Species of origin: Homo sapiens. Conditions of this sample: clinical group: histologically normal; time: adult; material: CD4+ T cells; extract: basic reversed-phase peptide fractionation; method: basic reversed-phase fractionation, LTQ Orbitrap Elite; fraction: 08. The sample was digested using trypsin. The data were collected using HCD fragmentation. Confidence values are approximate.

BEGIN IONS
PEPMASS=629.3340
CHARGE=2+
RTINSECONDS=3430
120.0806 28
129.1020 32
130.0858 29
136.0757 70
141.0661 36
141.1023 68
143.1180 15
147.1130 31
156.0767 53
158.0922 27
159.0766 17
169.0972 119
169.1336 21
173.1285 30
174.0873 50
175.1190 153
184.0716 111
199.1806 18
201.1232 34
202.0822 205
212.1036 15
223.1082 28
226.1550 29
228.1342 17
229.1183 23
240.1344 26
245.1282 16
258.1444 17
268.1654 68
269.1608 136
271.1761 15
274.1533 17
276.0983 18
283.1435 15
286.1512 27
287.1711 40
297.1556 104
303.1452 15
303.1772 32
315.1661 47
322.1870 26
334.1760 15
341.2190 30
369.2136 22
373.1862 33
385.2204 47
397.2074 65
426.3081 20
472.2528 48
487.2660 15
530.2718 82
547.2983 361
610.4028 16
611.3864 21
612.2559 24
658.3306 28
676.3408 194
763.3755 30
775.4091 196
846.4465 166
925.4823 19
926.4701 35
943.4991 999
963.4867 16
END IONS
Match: [Carbamyl]-GTLPAVEPFQR
Reliability: 99%
Modifications: carbamylation on the N-terminus
Molecular formula: C56H88N16O17
Source protein: DNA-directed RNA polymerases I and III subunit RPAC2 (POLR1D, P0DPB6)
Position in protein: 88-98
Species: Homo sapiens
Order not shown by the fragments: G1-T2, P8-F9
Fragment annotation:
m/z 175.12: y1+
m/z 303.18: y2+
m/z 547.30: y4+
m/z 676.34: y5+
m/z 775.41: y6+
m/z 846.45: y7+
m/z 943.50: y8+
m/z 472.25: y8++
m/z 202.08: b2+
m/z 315.17: b3+
m/z 158.09: y1-NH3+
m/z 286.15: y2-NH3+
m/z 530.27: y4-NH3+
m/z 658.33: y5-H2O+
m/z 925.48: y8-H2O+
m/z 926.47: y8-NH3+
m/z 184.07: b2-H2O+
m/z 297.16: b3-H2O+
m/z 174.09: a2+
m/z 287.17: a3+
m/z 141.10: int(PA-CO)
m/z 169.10: int(PA)
m/z 201.12: int(VE-CO)
m/z 229.12: int(VE)
m/z 245.13: int(PF)
m/z 268.17: int(PAV)
m/z 373.19: int(PFQ)
m/z 397.21: int(PAVE)
m/z 120.08: imm(F)